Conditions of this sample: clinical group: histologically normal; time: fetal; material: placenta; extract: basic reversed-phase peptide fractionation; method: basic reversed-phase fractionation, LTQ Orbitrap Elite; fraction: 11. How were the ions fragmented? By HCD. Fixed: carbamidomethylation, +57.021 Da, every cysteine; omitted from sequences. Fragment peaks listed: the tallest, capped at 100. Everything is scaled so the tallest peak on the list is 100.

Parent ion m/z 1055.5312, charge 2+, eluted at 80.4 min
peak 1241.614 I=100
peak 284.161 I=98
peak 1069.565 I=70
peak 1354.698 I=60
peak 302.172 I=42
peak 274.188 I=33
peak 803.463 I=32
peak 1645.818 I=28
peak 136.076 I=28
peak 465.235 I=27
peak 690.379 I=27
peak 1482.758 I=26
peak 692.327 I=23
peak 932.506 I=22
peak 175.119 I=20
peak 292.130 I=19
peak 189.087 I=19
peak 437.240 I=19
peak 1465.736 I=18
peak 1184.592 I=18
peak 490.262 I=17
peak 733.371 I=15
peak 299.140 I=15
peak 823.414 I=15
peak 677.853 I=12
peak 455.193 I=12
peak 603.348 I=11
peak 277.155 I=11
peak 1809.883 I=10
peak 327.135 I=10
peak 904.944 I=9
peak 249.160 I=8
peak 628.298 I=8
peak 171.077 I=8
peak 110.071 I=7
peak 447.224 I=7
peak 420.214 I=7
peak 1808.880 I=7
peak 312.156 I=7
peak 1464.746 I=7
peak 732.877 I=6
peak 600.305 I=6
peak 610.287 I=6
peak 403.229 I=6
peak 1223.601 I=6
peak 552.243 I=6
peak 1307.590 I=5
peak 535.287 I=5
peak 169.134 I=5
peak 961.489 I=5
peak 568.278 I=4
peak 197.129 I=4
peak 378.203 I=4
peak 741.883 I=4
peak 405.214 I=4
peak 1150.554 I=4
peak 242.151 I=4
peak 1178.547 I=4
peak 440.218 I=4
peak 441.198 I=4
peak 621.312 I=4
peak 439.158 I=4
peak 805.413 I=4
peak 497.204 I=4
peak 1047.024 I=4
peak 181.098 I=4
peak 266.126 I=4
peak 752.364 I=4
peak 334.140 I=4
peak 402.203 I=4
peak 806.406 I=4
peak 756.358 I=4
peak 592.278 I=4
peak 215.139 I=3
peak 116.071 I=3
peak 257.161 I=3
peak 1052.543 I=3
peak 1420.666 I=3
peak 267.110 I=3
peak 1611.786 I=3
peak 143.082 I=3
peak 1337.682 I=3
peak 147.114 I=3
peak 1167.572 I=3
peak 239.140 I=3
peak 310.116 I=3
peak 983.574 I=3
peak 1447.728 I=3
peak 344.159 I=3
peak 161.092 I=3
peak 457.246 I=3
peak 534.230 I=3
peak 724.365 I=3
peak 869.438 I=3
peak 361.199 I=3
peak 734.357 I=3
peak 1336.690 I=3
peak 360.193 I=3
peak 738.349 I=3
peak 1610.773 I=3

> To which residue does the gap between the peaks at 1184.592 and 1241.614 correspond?
With a residue mass of 57.021, glycine (G) matches the gap of 57.022.

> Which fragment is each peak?
175.119: y1 +R | 274.188: y2 +V | 403.229: y3 +E | 490.262: y4 +S | 603.348: y5 +L | 690.379: y6 +S | 803.463: y7 +L | 932.506: y8 +E | 1069.565: y9 +H | 535.287: y9++ | 1184.592: y10 +D | 1241.614: y11 +G | 621.312: y11++ | 1354.698: y12 +L | 677.853: y12++ | 1482.758: y13 +Q | 741.883: y13++ | 1645.818: y14 +Y | 823.414: y14++ | 1808.880: y15 +Y | 904.944: y15++ | 961.489: y16++ +L | 189.087: b2 +ST | 302.172: b3 +L | 465.235: b4 +Y | 628.298: b5 +Y | 756.358: b6 +Q | 869.438: b7 +L | 1178.547: b10 +GDH | 1307.590: b11 +E | 1420.666: b12 +L | 257.161: y2-NH3 | 1052.543: y9-NH3 | 1167.572: y10-NH3 | 1223.601: y11-H2O | 1336.690: y12-H2O | 1337.682: y12-NH3 | 1464.746: y13-H2O | 1465.736: y13-NH3 | 732.877: y13-H2O++ | 733.371: y13-NH3++ | 171.077: b2-H2O | 284.161: b3-H2O | 447.224: b4-H2O | 610.287: b5-H2O | 738.349: b6-H2O | 161.092: a2 | 437.240: a4 | 600.305: a5 | 1150.554: a10 | 1047.024: prec-NH3++ | 197.129: int TL-H2O | 215.139: int TL | 242.151: int QL | 249.160: int LY-CO | 267.110: int HE | 277.155: int LY | 292.130: int YQ | 299.140: int YY-CO | 310.116: int GDH | 327.135: int YY | 360.193: int TLY-H2O | 378.203: int TLY | 405.214: int YQL | 439.158: int GDHE | 440.218: int LYY | 455.193: int YYQ | 568.278: int LYYQ | 110.071: imm H | 136.076: imm Y | 1809.883: y15 isotope

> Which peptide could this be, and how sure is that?
1. STLYYQLGDHELSLSEVR, very strong, 99%

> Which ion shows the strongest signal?
The ion at m/z 1241.614 is y11, corresponding to the last 11 residues (GDHELSLSEVR), charge 1+.

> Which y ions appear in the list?
y1, y2, y3, y4, y5, y6, y7, y8, y9, y10, y11, y12, y13, y14, y15 and y16.

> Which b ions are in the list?
b2, b3, b4, b5, b6, b7, b10, b11 and b12.